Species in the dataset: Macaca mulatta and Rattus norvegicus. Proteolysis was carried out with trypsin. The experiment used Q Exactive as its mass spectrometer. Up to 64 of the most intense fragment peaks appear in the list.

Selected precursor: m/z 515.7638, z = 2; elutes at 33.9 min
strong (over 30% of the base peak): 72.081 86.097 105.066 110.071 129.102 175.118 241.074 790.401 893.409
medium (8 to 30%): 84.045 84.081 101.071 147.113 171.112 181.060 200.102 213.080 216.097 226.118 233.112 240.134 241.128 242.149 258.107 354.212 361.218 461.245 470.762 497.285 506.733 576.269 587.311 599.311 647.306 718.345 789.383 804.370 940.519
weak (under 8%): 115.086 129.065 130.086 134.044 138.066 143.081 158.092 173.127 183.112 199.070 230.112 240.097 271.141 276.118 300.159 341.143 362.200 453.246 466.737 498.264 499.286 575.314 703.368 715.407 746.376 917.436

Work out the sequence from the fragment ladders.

For the precursor at m/z 515.7638 in charge state 2+, the neutral mass is 1029.513 Da.

y series | from C-terminus | start H2O + H+ (19.018):
y1 175.118: +156.100 = R
y 461.245: +286.127 = a stretch that the mass alone does not identify
y 576.269: +115.024 = D
y 647.306: +71.037 = A
y 718.345: +71.039 = A
y 789.383: +71.038 = A
y 917.436: +128.053 = a gap, perhaps Q, or A + G
Delta (MH+ - last y): 113.08 = L/I

b-ion series, N-terminus onward, starting at 1.007 (a proton):
b2 171.112: +170.105 = a gap, perhaps A + V, or G + L/I
b3 242.149: +71.037 = A

Joining the ladders at b 171.112 and y 917.436: 57.02 = G

Reading, N- to C-terminus: LGAAAAD[gap 286.127]R (unresolved stretches are given as masses). L stands for leucine or isoleucine, which have the same mass.

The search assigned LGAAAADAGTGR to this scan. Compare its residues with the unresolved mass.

Gap 286.127 -> AGTG (286.128)
Whole peptide: calculated 1029.520 Da, measured 1029.513.

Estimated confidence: very likely, 90%
Interpreted peaks: 175.12 (y1 +R), 461.25 (y5), 576.27 (y6 +D), 647.31 (y7 +A), 718.35 (y8 +A), 789.38 (y9 +A), 917.44 (y11 +GA), 171.11 (b2 +LG), 242.15 (b3 +A), 158.09 (y1-NH3), 200.10 (GAA internal), 216.10 (GTG internal), 230.11 (AGT internal), 258.11 (AAD internal), 271.14 (GAAA internal), 86.10 (imm. L/I)